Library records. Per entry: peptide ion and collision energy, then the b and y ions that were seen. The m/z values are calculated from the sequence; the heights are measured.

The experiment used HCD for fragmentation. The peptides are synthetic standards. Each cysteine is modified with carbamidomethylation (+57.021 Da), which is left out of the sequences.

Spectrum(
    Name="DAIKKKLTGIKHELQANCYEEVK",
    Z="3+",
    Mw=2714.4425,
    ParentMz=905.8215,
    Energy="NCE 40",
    peak_mz=[147.113, 187.071, 246.181, 300.155, 375.224, 504.266, 556.345, 667.330, 731.941, 760.346, 788.483, 797.524, 827.360, 888.031, 941.403, 945.052, 1012.440, 1068.678, 1253.583],
    abundance=[999, 514, 590, 163, 103, 278, 130, 143, 83, 95, 156, 124, 86, 105, 126, 76, 153, 92, 139],
    label=["y1+", "b2+", "y2+", "b3+", "y3+", "y4+", "b5+", "y5+", "b13++", "y12++", "b14++", "b7+", "y6+", "b16++", "y7+", "b17++", "y8+", "b10+", "y10+"]
)

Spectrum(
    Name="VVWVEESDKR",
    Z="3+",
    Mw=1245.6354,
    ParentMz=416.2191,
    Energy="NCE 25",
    peak_mz=[175.119, 199.144, 253.140, 303.214, 317.661, 382.183, 385.223, 418.241, 431.717, 505.273, 524.757, 574.291, 634.315, 763.358, 862.427, 1048.506],
    abundance=[33, 206, 12, 225, 15, 67, 13, 9, 189, 49, 999, 211, 125, 533, 194, 4],
    label=["y1+", "b2+", "y4++", "y2+", "y5++", "y6++", "b3+", "y3+", "y7++", "y4+", "y8++", "y9++", "y5+", "y6+", "y7+", "y8+"]
)

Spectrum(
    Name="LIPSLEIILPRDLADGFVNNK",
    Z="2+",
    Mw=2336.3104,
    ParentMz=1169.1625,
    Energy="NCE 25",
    peak_mz=[261.156, 375.199, 474.267, 653.387, 678.357, 766.471, 793.384, 842.973, 879.555, 977.505, 992.639, 1056.078, 1345.686, 1360.820, 1458.770, 1571.854, 1659.968],
    abundance=[60, 122, 54, 147, 341, 188, 62, 51, 187, 59, 63, 999, 228, 47, 113, 68, 161],
    label=["y2+", "y3+", "y4+", "b6+", "y6+", "b7+", "y7+", "y15++", "b8+", "y9+", "b9+", "y19++", "y12+", "b12+", "y13+", "y14+", "b15+"]
)

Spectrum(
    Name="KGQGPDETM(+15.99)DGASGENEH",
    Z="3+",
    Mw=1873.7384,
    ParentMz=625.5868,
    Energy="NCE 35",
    peak_mz=[156.077, 186.124, 285.119, 314.182, 336.633, 371.204, 372.151, 399.162, 407.190, 480.708, 528.205, 531.693, 538.222, 566.732, 582.217, 583.283, 585.226, 672.258, 712.326, 743.295, 800.317, 813.374, 915.344, 960.409, 1062.379, 1075.436, 1132.458],
    abundance=[499, 56, 126, 142, 112, 74, 27, 205, 44, 67, 131, 45, 154, 158, 31, 213, 571, 999, 347, 249, 351, 316, 353, 69, 34, 67, 55],
    label=["y1+", "b2+", "y2+", "b3+", "y6++", "b4+", "y7++", "y3+", "b8++", "b9++", "y4+", "y10++", "b10++", "b11++", "y11++", "b6+", "y5+", "y6+", "b7+", "y7+", "y8+", "b8+", "y9+", "b9+", "y10+", "b10+", "b11+"]
)

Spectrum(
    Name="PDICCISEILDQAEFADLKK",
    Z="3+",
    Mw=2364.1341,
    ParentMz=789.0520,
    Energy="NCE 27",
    peak_mz=[147.113, 213.087, 275.208, 326.171, 388.292, 425.737, 461.256, 486.202, 503.319, 525.285, 574.356, 582.798, 639.340, 646.232, 695.882, 721.424, 759.316, 803.920, 846.348, 850.467, 860.462, 921.504, 940.477, 975.391, 1020.492, 1049.563, 1077.035, 1088.475, 1134.548, 1164.589, 1201.559, 1277.674, 1316.586, 1390.758, 1606.832],
    abundance=[311, 999, 220, 425, 352, 27, 152, 316, 246, 204, 259, 365, 414, 284, 148, 559, 726, 264, 143, 703, 147, 685, 313, 975, 393, 299, 276, 569, 197, 745, 168, 324, 130, 75, 40],
    label=["y1+", "b2+", "y2+", "b3+", "y3+", "y7++", "y8++", "b4+", "y4+", "y9++", "y5+", "y10++", "y11++", "b5+", "y12++", "y6+", "b6+", "y14++", "b7+", "y7+", "y15++", "y8+", "y16++", "b8+", "y17++", "y9+", "y18++", "b9+", "y19++", "y10+", "b10+", "y11+", "b11+", "y12+", "y14+"]
)